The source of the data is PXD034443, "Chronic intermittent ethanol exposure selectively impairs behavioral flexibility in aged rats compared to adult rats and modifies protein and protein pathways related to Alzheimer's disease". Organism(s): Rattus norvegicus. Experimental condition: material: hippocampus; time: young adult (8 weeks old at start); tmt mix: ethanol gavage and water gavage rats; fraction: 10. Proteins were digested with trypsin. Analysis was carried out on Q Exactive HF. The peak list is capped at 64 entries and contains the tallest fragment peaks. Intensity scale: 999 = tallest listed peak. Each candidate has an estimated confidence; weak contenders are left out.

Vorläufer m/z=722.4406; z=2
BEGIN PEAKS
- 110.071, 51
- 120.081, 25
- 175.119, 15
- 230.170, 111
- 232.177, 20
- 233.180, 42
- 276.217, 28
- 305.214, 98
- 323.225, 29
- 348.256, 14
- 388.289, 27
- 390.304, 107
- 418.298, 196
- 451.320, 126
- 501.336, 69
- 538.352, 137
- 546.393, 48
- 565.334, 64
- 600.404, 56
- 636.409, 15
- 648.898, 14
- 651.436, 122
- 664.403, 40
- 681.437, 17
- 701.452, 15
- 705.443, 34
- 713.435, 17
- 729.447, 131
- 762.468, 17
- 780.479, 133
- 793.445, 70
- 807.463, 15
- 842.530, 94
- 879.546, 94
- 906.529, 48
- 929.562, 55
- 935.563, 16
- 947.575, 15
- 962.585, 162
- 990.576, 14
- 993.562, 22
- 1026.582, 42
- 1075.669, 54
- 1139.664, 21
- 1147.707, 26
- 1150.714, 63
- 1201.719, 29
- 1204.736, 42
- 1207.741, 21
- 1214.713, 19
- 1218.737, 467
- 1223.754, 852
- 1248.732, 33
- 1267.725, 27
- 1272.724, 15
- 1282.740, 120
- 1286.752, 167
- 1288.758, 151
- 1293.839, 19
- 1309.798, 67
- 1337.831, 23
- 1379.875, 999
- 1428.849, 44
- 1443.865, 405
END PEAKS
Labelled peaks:
451.320  y(1) +K(+304.21)
538.352  y(2) +S
651.436  y(3) +L
780.479  y(4) +E
879.546  y(5) +V
1026.582  y(6) +M(+15.99)
418.298  b(1) +(+304.21)-L
565.334  b(2) +M(+15.99)
664.403  b(3) +V
793.445  b(4) +E
906.529  b(5) +L
993.562  b(6) +S
762.468  y(4)-H2O
962.585  y(6)-CH4SO
501.336  b(2)-CH4SO
600.404  b(3)-CH4SO
729.447  b(4)-CH4SO
842.530  b(5)-CH4SO
929.562  b(6)-CH4SO
390.304  a(1)
636.409  a(3)
713.435  precursor-H2O²⁺
1443.865  precursor
305.214  tag ion
Leading candidate: (+304.21)-LM(+15.99)VELSK(+304.21), 99%
Formula: C52[13C]14H116N10[15N]4O18S; Share of listed intensity explained: 38%; Backbone bonds with an ion: 6 of 6; Observed mass: 1442.867 Da; Order not shown by the fragments: none